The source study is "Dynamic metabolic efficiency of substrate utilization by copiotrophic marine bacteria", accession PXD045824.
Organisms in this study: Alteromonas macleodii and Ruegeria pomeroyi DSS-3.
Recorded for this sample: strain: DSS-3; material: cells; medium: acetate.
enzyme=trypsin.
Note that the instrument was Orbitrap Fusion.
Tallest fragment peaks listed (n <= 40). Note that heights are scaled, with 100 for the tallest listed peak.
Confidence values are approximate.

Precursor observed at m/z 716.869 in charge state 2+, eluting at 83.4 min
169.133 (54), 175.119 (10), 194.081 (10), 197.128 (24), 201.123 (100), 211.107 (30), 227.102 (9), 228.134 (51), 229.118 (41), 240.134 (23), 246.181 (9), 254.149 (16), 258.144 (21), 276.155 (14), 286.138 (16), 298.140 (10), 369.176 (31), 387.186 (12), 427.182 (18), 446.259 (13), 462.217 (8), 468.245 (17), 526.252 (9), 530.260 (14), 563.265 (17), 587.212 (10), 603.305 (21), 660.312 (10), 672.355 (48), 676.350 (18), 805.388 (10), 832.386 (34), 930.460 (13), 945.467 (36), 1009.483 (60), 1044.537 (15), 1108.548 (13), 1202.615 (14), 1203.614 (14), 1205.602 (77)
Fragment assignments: b2-NH3 = 211.107 | b2 = 228.134 | int. PVG = 254.149 | y2-H2O = 258.144 | y2 = 276.155 | y4 = 462.217 | int. PVGFE = 530.260 | y5 = 563.265 | y11 2+ = 603.305 | y6 = 676.350 | y7 = 805.388 | y9 = 1009.483 | y10 = 1108.548 | y11 = 1205.602
Possible peptides:
#1 VQPVGFELTADEK - 99%
PTMs: none; Elemental formula: C64H101N15O22; Theoretical neutral mass: 1431.7246 Da; Share of listed intensity explained: 38%; Bond coverage: 8 of 12; Source protein: YNCE-like beta-propeller domain-containing protein (SPO1513, Q5LTA1); Precursor neutral mass: 1431.723 Da; Residues the ladder does not order: V1-Q2, G5-F6, A10-D11, E12-K13